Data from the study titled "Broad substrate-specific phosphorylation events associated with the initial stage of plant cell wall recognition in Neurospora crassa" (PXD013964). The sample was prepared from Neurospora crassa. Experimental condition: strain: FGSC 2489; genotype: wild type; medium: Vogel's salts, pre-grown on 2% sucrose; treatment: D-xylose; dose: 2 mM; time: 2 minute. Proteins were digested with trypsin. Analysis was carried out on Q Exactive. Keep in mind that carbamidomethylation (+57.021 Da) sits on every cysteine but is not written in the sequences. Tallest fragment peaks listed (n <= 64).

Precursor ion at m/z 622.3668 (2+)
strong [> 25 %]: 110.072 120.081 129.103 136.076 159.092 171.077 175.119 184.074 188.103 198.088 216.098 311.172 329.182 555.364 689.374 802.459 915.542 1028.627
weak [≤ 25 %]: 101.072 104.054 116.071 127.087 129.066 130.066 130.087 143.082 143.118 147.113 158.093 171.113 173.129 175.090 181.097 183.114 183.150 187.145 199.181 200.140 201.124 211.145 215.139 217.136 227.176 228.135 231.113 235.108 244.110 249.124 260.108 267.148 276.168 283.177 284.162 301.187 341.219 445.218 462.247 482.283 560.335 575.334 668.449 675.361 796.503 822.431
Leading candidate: NTLLLNLWTR
Est. probability: 0.90
Not ruled out: none
PTMs: none | Calculated monoisotopic mass: 1242.7085 Da | Error: +8.5 ppm | Backbone bonds with an ion: 8 of 9 | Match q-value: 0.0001 | Source protein: Anucleate primary sterigmata protein B (NCU17239, V5IMM0) | Residues: 1346-1355 | Species: Neurospora crassa | Neutral mass: 1242.719 Da | Residues whose order the peaks leave open: N1-T2
Peak identities:
y7	915.542
y6	802.459
y1	175.119
b2	216.098
y5	689.374
imm(W)	159.092
y8	1028.627
a2	188.103
b2-H2O	198.088
b3-H2O	311.172
b3	329.182
y3	462.247
int. LL-CO	199.181
int. LN	228.135
y4	575.334
int. TL-CO	187.145
int. LLN	341.219
y2	276.168
int. TL	215.139
int. LL	227.176
int. LN-CO	200.140
y1-NH3	158.093
y3-NH3	445.218
a3	301.187